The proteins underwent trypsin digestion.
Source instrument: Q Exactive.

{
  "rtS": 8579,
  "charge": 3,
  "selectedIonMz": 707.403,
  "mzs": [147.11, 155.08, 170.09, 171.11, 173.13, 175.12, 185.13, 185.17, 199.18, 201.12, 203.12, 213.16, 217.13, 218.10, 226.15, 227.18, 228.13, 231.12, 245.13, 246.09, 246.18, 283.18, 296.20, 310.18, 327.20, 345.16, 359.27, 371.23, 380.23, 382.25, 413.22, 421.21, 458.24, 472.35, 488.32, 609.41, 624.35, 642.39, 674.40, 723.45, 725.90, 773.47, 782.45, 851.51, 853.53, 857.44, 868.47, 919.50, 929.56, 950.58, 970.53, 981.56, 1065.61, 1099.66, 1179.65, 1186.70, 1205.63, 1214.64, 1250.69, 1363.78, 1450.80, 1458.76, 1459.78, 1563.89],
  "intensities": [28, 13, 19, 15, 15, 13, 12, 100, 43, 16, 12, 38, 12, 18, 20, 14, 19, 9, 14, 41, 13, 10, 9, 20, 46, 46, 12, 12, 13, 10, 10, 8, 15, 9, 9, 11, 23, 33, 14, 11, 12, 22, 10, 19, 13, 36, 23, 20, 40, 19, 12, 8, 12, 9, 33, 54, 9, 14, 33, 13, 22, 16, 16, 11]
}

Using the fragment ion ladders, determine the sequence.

The precursor at m/z 707.403, charge 3+, has a neutral mass of 2119.187 Da.

y ladder, starting at 19.018 for water plus a proton, read from the C-terminus:
y1 147.11: +128.09 = K
y2 246.18: +99.07 = V
y3 359.27: +113.09 = L/I
y4 472.35: +113.08 = L/I
y5 609.41: +137.06 = H
y6 723.45: +114.04 = N
y7 851.51: +128.06 = Q
y8 950.58: +99.07 = V
y9 1065.61: +115.03 = D
y10 1179.65: +114.04 = N
y11 1250.69: +71.04 = A
y12 1363.78: +113.09 = L/I
y13 1450.80: +87.02 = S
y14 1563.89: +113.09 = L/I
What is left from the last y ion to MH+: 556.30 = residues not identified by this step

b ladder as read from the N-terminus, with a proton (1.007) as the base:
b2 213.16: +212.15 = a mass that would fit L/I + V
b3 327.20: +114.04 = N
b4 458.24: +131.04 = M

Given the precursor mass, the b ion at 458.24 and the y ion at 1563.89 break bonds that are 99.07 apart: V

Result: <gap 212.15>NMVLSLANDVQNHLLVK, incomplete where a mass is shown. Mass does not tell L from I, so L stands for either.

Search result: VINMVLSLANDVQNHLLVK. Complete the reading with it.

VI accounts for the 212.15 gap (calc. 212.152).
Whole peptide: calculated 2119.182 Da, measured 2119.187.

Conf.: almost certain
Matched peaks: 185.17 a2 | 327.20 b3 | 345.16 internal NMV | 213.16 b2 | 1179.65 y10 | 1250.69 y11 | 147.11 y1 | 1450.80 y13 | 310.18 b3-NH3 | 950.58 y8 | 851.51 y7 | 458.24 b4 | 246.18 y2 | 1363.78 y12 | 359.27 y3 | 1065.61 y9 | 725.90 y13++ | 723.45 y6 | 609.41 y5 | 1563.89 y14 | 782.45 y14++ | 472.35 y4